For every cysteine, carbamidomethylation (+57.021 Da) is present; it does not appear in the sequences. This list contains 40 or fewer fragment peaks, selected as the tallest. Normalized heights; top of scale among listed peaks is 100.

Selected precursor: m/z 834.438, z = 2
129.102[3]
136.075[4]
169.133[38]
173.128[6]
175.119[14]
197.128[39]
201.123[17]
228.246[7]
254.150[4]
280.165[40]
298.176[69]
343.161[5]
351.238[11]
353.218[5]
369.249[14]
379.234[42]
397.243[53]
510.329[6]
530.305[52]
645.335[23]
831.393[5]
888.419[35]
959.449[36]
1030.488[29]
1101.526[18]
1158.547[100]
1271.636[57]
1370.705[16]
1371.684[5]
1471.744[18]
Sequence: PVTVIGAAAGADDGAINR
P(correct): 99%
Close rivals: none found
Modifications: none; Chemical formula: C70H118N22O25; Intensity explained: 94%; Bond coverage: 12 of 17; Protein match: beta-glucosidase (CCNA_03149, A0A0H3CBJ4); Precursor neutral mass: 1666.861 Da; Order not shown by the fragments: P1-V2, A11-D12, G14-N17
Marked peaks: 169.133 a2; 173.128 int(VT-CO); 175.119 y1; 197.128 b2; 201.123 int(VT); 280.165 b3-H2O; 298.176 b3; 369.249 a4; 379.234 b4-H2O; 397.243 b4; 510.329 b5; 530.305 y5; 645.335 y6; 831.393 y8; 888.419 y9; 959.449 y10; 1030.488 y11; 1101.526 y12; 1158.547 y13; 1271.636 y14; 1370.705 y15; 1471.744 y16

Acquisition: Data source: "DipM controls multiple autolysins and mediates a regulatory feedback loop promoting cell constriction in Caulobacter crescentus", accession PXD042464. In terms of species, the sample is from Caulobacter vibrioides. Conditions of this sample: strain: NA1000 derivative; material: cells; extract: anti-FLAG co-immunoprecipitation after formaldehyde crosslinking. Proteolysis: trypsin. Acquired on Q Exactive Plus with HCD.